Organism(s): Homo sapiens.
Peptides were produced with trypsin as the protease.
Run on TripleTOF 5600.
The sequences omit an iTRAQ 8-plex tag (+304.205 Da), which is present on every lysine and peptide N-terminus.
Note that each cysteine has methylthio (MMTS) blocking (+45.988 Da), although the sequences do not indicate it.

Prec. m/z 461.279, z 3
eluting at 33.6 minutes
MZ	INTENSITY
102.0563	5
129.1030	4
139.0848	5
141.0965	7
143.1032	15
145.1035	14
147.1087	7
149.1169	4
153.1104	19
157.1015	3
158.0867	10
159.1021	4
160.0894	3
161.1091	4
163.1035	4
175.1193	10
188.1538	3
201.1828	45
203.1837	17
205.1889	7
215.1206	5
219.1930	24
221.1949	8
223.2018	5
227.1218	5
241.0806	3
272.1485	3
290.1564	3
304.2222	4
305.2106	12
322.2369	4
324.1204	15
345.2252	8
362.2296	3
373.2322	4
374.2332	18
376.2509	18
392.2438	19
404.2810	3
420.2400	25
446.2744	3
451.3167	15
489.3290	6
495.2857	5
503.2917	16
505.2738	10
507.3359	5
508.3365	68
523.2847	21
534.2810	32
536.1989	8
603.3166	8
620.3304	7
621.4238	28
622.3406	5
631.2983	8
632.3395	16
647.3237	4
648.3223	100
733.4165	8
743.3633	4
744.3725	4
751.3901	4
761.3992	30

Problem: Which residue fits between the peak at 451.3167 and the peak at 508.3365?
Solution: The match is glycine (G): gap 57.0198, residue mass 57.0215.

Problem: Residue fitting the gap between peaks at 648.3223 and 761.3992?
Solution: Gap: 113.0769 | Match: leucine or isoleucine (L/I) | Residue mass: 113.0841

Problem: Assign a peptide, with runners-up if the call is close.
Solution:
1. DNNLLGK 99%

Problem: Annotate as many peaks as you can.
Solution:
intact tag	305.2106
a1	392.2438
b1	420.2400
y1	451.3167
y2	508.3365
b2	534.2810
a3	620.3304
y3	621.4238
b3-NH3	631.2983
b3	648.3223
a4	733.4165
b4-NH3	744.3725
b4	761.3992